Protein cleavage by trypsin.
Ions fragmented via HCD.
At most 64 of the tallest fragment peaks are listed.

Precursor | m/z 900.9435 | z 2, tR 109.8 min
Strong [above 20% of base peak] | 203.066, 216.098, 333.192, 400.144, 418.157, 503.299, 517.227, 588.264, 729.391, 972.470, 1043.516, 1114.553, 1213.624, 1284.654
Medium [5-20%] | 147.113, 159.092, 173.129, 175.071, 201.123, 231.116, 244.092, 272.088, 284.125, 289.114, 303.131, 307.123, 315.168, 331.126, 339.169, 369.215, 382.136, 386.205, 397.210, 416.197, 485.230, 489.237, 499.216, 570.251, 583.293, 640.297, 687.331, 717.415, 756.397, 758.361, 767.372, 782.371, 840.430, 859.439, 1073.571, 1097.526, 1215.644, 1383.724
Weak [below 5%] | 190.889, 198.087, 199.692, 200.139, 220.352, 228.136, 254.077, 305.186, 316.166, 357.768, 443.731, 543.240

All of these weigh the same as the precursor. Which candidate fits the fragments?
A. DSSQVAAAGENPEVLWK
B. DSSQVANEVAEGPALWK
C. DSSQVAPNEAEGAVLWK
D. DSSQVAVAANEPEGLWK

D = DSSQVAVAANEPEGLWK. Matched b and y ions per candidate: 10 for A, 10 for B, 10 for C and 17 for D.

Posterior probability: 99%
What each peak is: 147.113 = y1; 333.192 = y2; 503.299 = y4; 729.391 = y6; 972.470 = y8; 1043.516 = y9; 1114.553 = y10; 1213.624 = y11; 1284.654 = y12; 1383.724 = y13; 756.397 = y14++; 203.066 = b2; 418.157 = b4; 517.227 = b5; 588.264 = b6; 687.331 = b7; 758.361 = b8; 316.166 = y2-NH3; 840.430 = y7-H2O; 1097.526 = y10-NH3; 272.088 = b3-H2O; 400.144 = b4-H2O; 499.216 = b5-H2O; 570.251 = b6-H2O; 175.071 = a2; 198.087 = int(SQ-H2O); 200.139 = int(QV-CO); 216.098 = int(SQ); 228.136 = int(QV); 244.092 = int(NE); 284.125 = int(PEG); 303.131 = int(SSQ); 315.168 = int(SQV); 386.205 = int(SQVA); 397.210 = int(PEGL); 159.092 = imm(W)